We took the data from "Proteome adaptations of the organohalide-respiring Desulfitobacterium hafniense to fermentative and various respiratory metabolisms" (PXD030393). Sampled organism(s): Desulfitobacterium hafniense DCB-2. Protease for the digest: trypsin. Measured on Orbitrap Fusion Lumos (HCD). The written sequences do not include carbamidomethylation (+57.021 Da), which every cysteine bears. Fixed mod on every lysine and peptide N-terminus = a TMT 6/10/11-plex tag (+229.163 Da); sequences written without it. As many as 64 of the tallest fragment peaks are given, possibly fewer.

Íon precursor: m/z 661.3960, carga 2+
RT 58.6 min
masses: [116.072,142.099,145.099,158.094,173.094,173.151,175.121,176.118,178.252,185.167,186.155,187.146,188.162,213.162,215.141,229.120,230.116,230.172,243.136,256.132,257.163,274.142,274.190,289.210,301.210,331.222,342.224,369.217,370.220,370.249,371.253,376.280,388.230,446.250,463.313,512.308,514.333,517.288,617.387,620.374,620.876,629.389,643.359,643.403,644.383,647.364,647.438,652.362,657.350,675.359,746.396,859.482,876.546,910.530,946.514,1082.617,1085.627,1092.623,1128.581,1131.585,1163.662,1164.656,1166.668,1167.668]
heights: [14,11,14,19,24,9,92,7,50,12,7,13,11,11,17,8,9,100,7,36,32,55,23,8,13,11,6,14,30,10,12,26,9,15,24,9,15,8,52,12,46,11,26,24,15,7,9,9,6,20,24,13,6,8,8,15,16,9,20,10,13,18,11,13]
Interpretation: SETQAISK
How sure: 0.90
Modified residues: only the fixed ones; Monoisotopic mass: 1320.7655 Da; Precursor error: +9.1 ppm; Matched intensity: 22%; Cleavages seen: 5 of 7; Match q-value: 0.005; Protein match: Uncharacterized protein (Dhaf_3936, B8FSG2); Position in protein: 42-49; Species: Desulfitobacterium hafniense; Measured neutral mass: 1320.777 Da
Peak labels: 230.172 tag ion | 376.280 y1 | 746.396 b5 | 463.313 y2 | 675.359 b4 | 446.250 b2 | 859.482 b6 | 647.438 y4 | 289.210 a1 | 946.514 b7 | 647.364 a4 | 876.546 y6 | 657.350 b4-18